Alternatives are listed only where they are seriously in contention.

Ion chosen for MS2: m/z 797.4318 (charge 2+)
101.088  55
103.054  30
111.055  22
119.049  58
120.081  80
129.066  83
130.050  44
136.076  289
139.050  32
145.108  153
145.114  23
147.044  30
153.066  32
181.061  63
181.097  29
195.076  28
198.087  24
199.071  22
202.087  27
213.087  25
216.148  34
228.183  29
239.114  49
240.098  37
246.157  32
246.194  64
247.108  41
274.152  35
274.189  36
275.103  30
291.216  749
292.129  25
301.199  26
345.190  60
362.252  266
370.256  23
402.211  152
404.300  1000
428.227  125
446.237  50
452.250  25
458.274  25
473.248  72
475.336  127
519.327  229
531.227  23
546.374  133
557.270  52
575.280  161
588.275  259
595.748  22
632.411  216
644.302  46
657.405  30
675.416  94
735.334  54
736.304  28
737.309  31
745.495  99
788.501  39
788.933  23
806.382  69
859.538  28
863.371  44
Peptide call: (itraq4)-EQADFALEALAK(itraq4)
Estimated confidence: 50%
Next best: (itraq4)-EQADFAIEALAK(itraq4) [50%]
Annotation (first sequence):
120.08  imm. F
145.11  intact tag
246.16  a1
274.15  b1
274.19  y1-NH3
291.22  y1
362.25  y2
402.21  b2
473.25  b3
475.34  y3
546.37  y4
588.28  b4
657.41  y5-H2O
675.42  y5
788.50  y6
788.93  prec-NH3++
806.38  b6
859.54  y7

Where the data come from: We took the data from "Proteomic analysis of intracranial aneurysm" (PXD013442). Organism: Homo sapiens. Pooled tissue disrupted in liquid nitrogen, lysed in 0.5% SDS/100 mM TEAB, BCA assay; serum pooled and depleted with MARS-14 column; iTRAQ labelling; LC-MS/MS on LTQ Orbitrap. Protease used: trypsin. The instrument in this experiment was LTQ Orbitrap; ions were fragmented by HCD.